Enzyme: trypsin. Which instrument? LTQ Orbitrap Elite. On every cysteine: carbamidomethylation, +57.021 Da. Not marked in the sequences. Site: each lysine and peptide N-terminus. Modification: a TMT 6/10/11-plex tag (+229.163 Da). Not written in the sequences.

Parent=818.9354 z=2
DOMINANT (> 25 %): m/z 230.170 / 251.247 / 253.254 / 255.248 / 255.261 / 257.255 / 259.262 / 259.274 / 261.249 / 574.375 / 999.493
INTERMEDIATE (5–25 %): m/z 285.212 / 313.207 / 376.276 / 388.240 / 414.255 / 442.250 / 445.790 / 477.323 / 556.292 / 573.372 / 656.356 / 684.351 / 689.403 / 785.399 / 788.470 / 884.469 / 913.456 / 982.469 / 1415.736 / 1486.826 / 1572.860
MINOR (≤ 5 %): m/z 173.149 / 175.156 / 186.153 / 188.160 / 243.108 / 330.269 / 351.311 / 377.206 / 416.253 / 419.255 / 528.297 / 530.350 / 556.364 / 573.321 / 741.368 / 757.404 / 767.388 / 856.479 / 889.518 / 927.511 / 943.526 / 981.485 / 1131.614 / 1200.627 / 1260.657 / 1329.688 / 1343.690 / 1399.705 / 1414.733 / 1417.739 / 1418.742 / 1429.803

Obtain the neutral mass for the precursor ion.
1635.856 Da, the result of (m/z minus 1.00728) times 2.

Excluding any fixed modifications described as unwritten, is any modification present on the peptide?
Yes, the peptide carries oxidation on M1.

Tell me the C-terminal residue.
K (lysine).

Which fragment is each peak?
230.170 = tag ion; 376.276 = y1; 377.206 = b1; 442.250 = b2-CH4SO; 477.323 = y2; 556.292 = b3-CH4SO; 556.364 = y3-H2O; 574.375 = y3; 684.351 = b4-CH4SO; 689.403 = y4; 785.399 = b5-CH4SO; 788.470 = y5; 884.469 = b6-CH4SO; 889.518 = y6; 999.493 = b7-CH4SO; 1131.614 = y8; 1260.657 = y9

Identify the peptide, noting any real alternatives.
M[Oxidation]ENQTVDPTK - 0.99

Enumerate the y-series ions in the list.
y1, y2, y3, y4, y5, y6, y8 and y9.